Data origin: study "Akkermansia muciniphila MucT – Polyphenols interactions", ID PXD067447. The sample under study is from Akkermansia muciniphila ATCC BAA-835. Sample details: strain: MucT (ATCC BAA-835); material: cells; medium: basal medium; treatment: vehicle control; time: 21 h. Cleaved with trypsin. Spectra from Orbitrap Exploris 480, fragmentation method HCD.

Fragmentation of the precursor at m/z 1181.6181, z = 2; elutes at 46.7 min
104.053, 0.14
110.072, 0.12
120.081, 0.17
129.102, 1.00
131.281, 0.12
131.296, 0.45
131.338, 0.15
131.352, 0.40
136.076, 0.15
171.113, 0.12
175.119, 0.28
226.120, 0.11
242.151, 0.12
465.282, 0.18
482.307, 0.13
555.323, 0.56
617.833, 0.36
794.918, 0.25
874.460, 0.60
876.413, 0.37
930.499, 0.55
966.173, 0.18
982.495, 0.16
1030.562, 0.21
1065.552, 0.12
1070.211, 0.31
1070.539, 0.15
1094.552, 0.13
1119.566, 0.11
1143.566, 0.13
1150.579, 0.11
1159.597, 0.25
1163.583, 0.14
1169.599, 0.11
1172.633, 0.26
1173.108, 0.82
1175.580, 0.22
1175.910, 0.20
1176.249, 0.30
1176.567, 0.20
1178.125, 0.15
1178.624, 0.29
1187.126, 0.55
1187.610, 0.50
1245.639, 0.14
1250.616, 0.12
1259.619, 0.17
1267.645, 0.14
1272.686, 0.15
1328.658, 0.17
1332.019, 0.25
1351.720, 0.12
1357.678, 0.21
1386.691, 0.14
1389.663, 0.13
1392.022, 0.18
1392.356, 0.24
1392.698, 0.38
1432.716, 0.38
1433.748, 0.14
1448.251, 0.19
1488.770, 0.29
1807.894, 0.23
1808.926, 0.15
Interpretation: RLGIDFLDLQTTDNFMPPLR [fairly high, 90%]
Mods: none
Calculated mass: 2361.2151 Da
Error: +2.8 ppm
Matched intensity: 24%
Cleavages seen: 6 of 19
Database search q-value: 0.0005
Taxon: Akkermansia muciniphila
Neutral mass: 2361.222 Da
Order taken from the database: R1-D5, F6-D8, L9-T11, T12-D13, N14-M16, P17-L19
Labelled peaks:
104.053, 0.14 = imm(M)
110.072, 0.12 = ?
120.081, 0.17 = imm(F)
129.102, 1.00 = ?
131.281, 0.12 = ?
131.296, 0.45 = ?
131.338, 0.15 = ?
131.352, 0.40 = ?
136.076, 0.15 = ?
171.113, 0.12 = ?
175.119, 0.28 = y1
226.120, 0.11 = ?
242.151, 0.12 = ?
465.282, 0.18 = y4-17
482.307, 0.13 = y4
555.323, 0.56 = b5
617.833, 0.36 = ?
794.918, 0.25 = ?
874.460, 0.60 = y7
876.413, 0.37 = ?
930.499, 0.55 = b8
966.173, 0.18 = ?
982.495, 0.16 = ?
1030.562, 0.21 = ?
1065.552, 0.12 = ?
1070.211, 0.31 = ?
1070.539, 0.15 = ?
1094.552, 0.13 = b19^2
1119.566, 0.11 = ?
1143.566, 0.13 = ?
1150.579, 0.11 = ?
1159.597, 0.25 = ?
1163.583, 0.14 = ?
1169.599, 0.11 = ?
1172.633, 0.26 = ?
1173.108, 0.82 = ?
1175.580, 0.22 = ?
1175.910, 0.20 = ?
1176.249, 0.30 = ?
1176.567, 0.20 = ?
1178.125, 0.15 = ?
1178.624, 0.29 = ?
1187.126, 0.55 = ?
1187.610, 0.50 = ?
1245.639, 0.14 = ?
1250.616, 0.12 = ?
1259.619, 0.17 = ?
1267.645, 0.14 = ?
1272.686, 0.15 = b11
1328.658, 0.17 = ?
1332.019, 0.25 = ?
1351.720, 0.12 = ?
1357.678, 0.21 = ?
1386.691, 0.14 = ?
1389.663, 0.13 = ?
1392.022, 0.18 = ?
1392.356, 0.24 = ?
1392.698, 0.38 = ?
1432.716, 0.38 = y12
1433.748, 0.14 = ?
1448.251, 0.19 = ?
1488.770, 0.29 = b13
1807.894, 0.23 = y15
1808.926, 0.15 = ?